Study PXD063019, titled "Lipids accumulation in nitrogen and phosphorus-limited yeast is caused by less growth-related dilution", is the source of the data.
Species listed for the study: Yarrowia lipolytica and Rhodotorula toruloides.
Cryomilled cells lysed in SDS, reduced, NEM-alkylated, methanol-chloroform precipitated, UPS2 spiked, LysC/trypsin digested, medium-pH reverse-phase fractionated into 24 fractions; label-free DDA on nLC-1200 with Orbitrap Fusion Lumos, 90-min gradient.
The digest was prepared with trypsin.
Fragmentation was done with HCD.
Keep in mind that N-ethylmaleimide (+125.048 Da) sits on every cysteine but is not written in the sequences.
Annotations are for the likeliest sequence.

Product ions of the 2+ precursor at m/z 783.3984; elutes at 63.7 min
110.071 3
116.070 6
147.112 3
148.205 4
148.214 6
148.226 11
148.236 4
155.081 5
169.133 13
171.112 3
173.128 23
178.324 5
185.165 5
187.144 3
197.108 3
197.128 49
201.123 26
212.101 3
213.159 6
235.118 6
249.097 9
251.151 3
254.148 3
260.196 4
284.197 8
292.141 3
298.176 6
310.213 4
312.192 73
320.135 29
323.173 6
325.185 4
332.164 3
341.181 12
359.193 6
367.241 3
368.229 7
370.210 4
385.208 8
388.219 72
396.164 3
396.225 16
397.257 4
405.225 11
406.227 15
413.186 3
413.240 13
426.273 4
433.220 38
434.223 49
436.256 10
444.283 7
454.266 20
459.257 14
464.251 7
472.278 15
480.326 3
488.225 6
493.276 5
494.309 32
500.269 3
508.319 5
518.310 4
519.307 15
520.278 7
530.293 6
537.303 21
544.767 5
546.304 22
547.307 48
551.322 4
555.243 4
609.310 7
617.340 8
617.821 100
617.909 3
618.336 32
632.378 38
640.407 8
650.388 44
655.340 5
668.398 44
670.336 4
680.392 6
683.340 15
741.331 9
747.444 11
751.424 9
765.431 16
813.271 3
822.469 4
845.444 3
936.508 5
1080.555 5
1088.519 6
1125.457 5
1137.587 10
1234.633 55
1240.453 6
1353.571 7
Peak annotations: 110.071 (imm(H)) | 147.112 (y1) | 173.128 (a2) | 201.123 (b2) | 212.101 (internal PGG) | 260.196 (y2) | 332.164 (b3) | 397.257 (y3) | 494.309 (y4) | 609.310 (y12-NH3²⁺) | 617.821 (y12²⁺) | 680.392 (y5) | 683.340 (y13²⁺) | 751.424 (y6) | 822.469 (y7) | 936.508 (y8) | 1080.555 (y10) | 1137.587 (y11) | 1234.633 (y12)
Rank 1: SLMPGGSNAAWPHIK (very strong, 99%)
Molecular formula: C70H108N20O19S; Calculated mass: 1564.7820 Da; Error: +0.1 ppm; Intensity explained: 24%; Cleavages seen: 12 of 14; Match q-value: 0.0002; Precursor neutral mass: 1564.782 Da; Specificity: one end was not made by the enzyme; Order taken from the database: S1-L2, G6-S7